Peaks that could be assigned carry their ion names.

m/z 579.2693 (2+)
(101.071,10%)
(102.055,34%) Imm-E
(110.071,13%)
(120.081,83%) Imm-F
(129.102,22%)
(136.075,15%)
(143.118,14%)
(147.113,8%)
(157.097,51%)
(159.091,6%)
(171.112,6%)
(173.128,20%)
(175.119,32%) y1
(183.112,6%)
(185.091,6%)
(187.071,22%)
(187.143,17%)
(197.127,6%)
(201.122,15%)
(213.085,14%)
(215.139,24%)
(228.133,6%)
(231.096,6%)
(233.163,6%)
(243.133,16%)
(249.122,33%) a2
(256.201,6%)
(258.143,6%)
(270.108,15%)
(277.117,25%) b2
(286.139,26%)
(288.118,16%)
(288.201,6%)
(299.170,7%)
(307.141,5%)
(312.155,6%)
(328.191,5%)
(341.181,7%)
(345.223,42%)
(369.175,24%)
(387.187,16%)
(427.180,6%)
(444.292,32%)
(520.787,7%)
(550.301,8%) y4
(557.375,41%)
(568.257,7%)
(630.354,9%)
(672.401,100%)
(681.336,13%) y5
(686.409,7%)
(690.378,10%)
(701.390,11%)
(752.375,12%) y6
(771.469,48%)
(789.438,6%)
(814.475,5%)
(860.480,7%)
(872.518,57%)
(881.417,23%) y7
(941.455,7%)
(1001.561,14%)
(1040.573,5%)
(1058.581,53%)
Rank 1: FEEAMEVFR
Match confidence: confident, 99%
Formula: C52H76N12O16S; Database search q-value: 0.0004; Measured neutral mass: 1156.524 Da; Order not fixed by the main ion series: F1-E2, E6-F8
Further peaks fit a co-eluting peptide: VGETVDLVGLR/2 at m/z 579.33, with 157.10 (b2), 286.14 (b3), 288.20 (y2), 345.22 (y3), 387.19 (b4), 444.29 (y4), 557.38 (y5), 672.40 (y6), 771.47 (y7), 872.52 (y8), 1001.56 (y9), 1058.58 (y10)

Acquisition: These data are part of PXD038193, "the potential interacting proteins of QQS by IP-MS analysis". This one is from Arabidopsis thaliana. Recorded for this sample: material: anthers; time: flower stage 12-15; genotype: wild type; extract: anti-FLAG immunoprecipitation. The protease here was trypsin. Spectra from LTQ, fragmentation method HCD.